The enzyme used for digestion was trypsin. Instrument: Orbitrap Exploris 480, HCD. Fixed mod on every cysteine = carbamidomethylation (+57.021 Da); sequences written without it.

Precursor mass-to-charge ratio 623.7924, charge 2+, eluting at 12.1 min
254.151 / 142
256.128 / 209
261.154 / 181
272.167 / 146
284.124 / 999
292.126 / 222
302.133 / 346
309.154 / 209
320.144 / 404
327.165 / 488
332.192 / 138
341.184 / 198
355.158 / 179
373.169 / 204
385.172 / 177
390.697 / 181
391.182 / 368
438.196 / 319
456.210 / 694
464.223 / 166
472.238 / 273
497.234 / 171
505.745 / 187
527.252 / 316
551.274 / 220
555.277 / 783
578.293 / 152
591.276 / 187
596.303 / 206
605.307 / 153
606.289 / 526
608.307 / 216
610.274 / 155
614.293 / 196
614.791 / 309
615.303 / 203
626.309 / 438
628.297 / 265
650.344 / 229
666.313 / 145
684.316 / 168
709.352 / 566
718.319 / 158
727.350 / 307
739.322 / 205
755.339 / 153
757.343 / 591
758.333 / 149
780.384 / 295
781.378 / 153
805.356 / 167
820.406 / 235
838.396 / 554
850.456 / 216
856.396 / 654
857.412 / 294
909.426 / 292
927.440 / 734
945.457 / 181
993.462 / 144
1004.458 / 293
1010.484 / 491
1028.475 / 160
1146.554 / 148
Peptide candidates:
#1 ATEPQTEVATAE	0.99
Modified residues: none
Theoretical neutral mass: 1245.5725 Da
Cleavages seen: 7 of 11
Measured neutral mass: 1245.570 Da
Ion assignments:
y3: 320.14
y4: 391.18
y9: 945.46
b3: 302.13
b5: 527.25
b6: 628.30
b7: 757.34
b8: 856.40
b9: 927.44
b10: 1028.48
y4-H2O: 373.17
y5-H2O: 472.24
b3-H2O: 284.12
b6-H2O: 610.27
b7-H2O: 739.32
b8-H2O: 838.40
b9-H2O: 909.43
b10-H2O: 1010.48
precursor-H2O(2+): 614.79
int. PQT-H2O: 309.15
int. PQT: 327.17
int. EPQ: 355.16
int. TEPQ: 456.21
int. PQTEV: 555.28
int. PQTEVA: 626.31